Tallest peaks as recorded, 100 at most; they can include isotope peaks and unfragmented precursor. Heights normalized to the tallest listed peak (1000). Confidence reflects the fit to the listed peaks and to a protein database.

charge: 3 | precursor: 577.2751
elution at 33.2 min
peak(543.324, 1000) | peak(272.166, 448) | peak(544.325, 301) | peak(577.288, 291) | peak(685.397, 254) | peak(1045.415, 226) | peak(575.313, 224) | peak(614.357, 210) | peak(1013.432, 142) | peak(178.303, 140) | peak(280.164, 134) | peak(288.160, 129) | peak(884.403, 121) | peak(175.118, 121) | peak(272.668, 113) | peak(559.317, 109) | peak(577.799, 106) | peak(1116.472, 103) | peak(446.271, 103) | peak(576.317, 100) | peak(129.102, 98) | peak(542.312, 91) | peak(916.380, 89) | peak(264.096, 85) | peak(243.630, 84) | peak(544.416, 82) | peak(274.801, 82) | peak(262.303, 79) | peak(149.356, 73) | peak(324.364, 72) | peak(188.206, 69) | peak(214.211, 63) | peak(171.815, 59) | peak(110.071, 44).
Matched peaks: 175.118 (y1); 446.271 (y4); 543.324 (y5); 272.166 (y5++); 614.357 (y6); 685.397 (y7); 916.380 (b9); 1045.415 (b10); 1116.472 (b11); 110.071 (H immonium); 272.668 (y5++ M+1); 544.325 (y5 M+1)
Sequences that fit:
1) AM[Dioxidation]IGHTDSAEAAPGTIR [35%]

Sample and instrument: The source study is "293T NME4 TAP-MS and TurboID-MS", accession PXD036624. Source species: Homo sapiens. Sample conditions: strain: HEK293T; material: cells; treatment: bait: NME4. The proteins were cleaved with trypsin. Mass spectrometer Q Exactive HF, fragmentation HCD.